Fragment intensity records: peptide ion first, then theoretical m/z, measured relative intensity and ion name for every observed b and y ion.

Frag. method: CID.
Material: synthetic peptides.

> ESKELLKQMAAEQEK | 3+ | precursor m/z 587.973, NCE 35
276.16 5 y2
338.17 4 y6 2+
345.18 2 b3
404.21 18 y3
414.74 5 b7 2+
467.72 31 y8 2+
474.22 4 b4
478.77 7 b8 2+
531.77 55 y9 2+
533.26 40 y4
579.81 4 b10 2+
588.31 5 y10 2+
604.29 71 y5
615.33 4 b11 2+
644.85 40 y11 2+
675.33 100 y6
679.85 7 b12 2+
700.39 16 b6
709.37 51 y12 2+
743.88 4 b13 2+
773.42 11 y13 2+
806.37 85 y7
808.40 24 b14 2+
828.48 20 b7
934.43 31 y8
956.54 4 b8

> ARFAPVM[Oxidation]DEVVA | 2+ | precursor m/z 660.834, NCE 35
446.25 2 b4
517.24 6 b9 2+
543.30 3 b5
566.78 54 b10 2+
616.31 100 b11 2+
625.32 4 y11 2+
642.37 12 b6
789.41 4 b7
875.42 2 y8
904.43 1 b8
1033.48 3 b9
1132.55 22 b10

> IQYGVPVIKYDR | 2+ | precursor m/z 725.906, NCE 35
242.15 8 b2
405.21 6 b3
445.76 4 y7 2+
453.21 5 y3
462.23 3 b4
523.80 2 y9 2+
561.30 13 b5
581.30 6 y4
605.33 25 y10 2+
669.36 5 y11 2+
694.39 7 y5
757.42 1 b7
793.46 2 y6
870.51 1 b8
890.51 100 y7
989.58 4 y8
1046.60 16 y9
1209.66 27 y10
1276.69 4 b11

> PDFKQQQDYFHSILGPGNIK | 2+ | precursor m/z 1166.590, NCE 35
374.24 2 y3
431.26 2 y4
488.25 5 b4
528.31 13 y5
585.34 31 y6
616.31 6 b5
698.42 20 y7
717.83 2 b11 2+
744.37 5 b6
761.34 2 b12 2+
794.91 1 y14 2+
811.50 8 y8
817.88 1 b13 2+
872.43 6 b7
874.43 3 b14 2+
898.54 21 y9
922.97 3 y16 2+
951.46 2 b16 2+
987.02 2 y17 2+
987.45 32 b8
1035.59 18 y10
1036.99 15 b18 2+
1060.55 100 y18 2+
1093.54 34 b19 2+
1150.52 9 b9
1182.66 12 y11
1297.58 11 b10
1345.73 28 y12
1434.64 16 b11
1460.75 12 y13
1521.68 8 b12
1588.81 9 y14
1634.76 14 b13
1716.87 6 y15
1747.84 26 b14
1804.87 10 b15
1844.93 3 y16

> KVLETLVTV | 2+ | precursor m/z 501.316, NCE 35
219.13 53 y2
228.17 2 b2
318.20 13 y3
341.25 14 b3
342.72 4 b6 2+
392.25 2 b7 2+
431.29 9 y4
442.78 44 b8 2+
470.30 12 b4
532.33 10 y5
571.34 11 b5
661.38 6 y6
684.43 23 b6
774.46 3 y7
783.50 100 b7
884.55 20 b8

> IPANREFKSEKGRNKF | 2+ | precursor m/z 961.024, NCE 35
547.31 1 y9 2+
552.33 2 b5
564.33 4 y4
586.81 2 b10 2+
621.35 3 y5
681.37 3 b6
749.44 16 y6
757.42 9 b13 2+
814.44 10 b14 2+
820.44 3 y13 2+
855.96 6 y14 2+
878.48 100 y7
904.48 8 y15 2+
1043.56 1 b9
1093.61 2 y9
1172.61 9 b10
1240.68 5 y10
1300.70 3 b11

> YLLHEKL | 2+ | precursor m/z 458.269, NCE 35
132.10 2 y1
260.20 7 y2
264.15 2 b4 2+
277.15 46 b2
320.19 13 y5 2+
376.74 7 y6 2+
389.24 12 y3
390.24 8 b3
392.72 21 b6 2+
526.30 38 y4
527.30 19 b4
639.38 100 y5
656.34 11 b5
752.47 9 y6
784.44 18 b6

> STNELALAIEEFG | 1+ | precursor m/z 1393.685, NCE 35
729.38 5 b7
778.40 3 y7
800.41 16 b8
849.44 1 y8
913.50 26 b9
962.52 1 y9
1042.54 19 b10
1171.58 49 b11
1205.60 14 y11
1318.65 100 b12

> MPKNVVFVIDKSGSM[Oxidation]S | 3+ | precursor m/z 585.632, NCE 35
229.10 2 b2
253.09 4 y2
285.66 1 b5 2+
335.19 13 b6 2+
340.12 6 y3
357.20 3 b3
364.15 1 y7 2+
397.14 8 y4
408.73 21 b7 2+
420.69 42 y8 2+
458.26 81 b8 2+
470.23 20 y9 2+
471.24 8 b4
484.17 21 y5
514.80 66 b9 2+
543.76 19 y10 2+
570.31 11 b5
572.32 21 b10 2+
612.27 18 y6
636.36 26 b11 2+
642.83 2 y12 2+
669.38 38 b6
679.88 24 b12 2+
699.85 14 y13 2+
708.39 36 b13 2+
727.29 100 y7
751.91 18 b14 2+
763.90 7 y14 2+
812.42 15 y15 2+
816.44 42 b7
825.42 55 b15 2+
840.38 83 y8
915.51 29 b8
939.45 13 y9
1028.60 1 b9
1086.51 9 y10
1143.62 1 b10

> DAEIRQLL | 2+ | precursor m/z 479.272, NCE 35
187.07 17 b2
245.19 6 y2
316.11 29 b3
357.18 7 b6 2+
373.24 6 y3
386.24 13 y6 2+
413.72 100 b7 2+
421.76 3 y7 2+
429.20 19 b4
529.35 46 y4
585.30 10 b5
642.43 46 y5
713.36 27 b6
771.47 25 y6
826.44 56 b7

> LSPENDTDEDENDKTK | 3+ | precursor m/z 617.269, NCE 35
201.12 4 b2
605.33 4 y5
825.34 100 y14 2+
868.86 2 y15 2+

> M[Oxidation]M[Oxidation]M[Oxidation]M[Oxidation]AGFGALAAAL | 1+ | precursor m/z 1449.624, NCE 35
589.15 4 b4
660.19 8 b5
717.21 4 b6
790.45 4 y9
861.48 3 y10
864.28 20 b7
921.30 4 b8
992.33 15 b9
1008.52 3 y11
1105.42 35 b10
1155.55 12 y12
1176.46 51 b11
1247.49 76 b12
1318.53 100 b13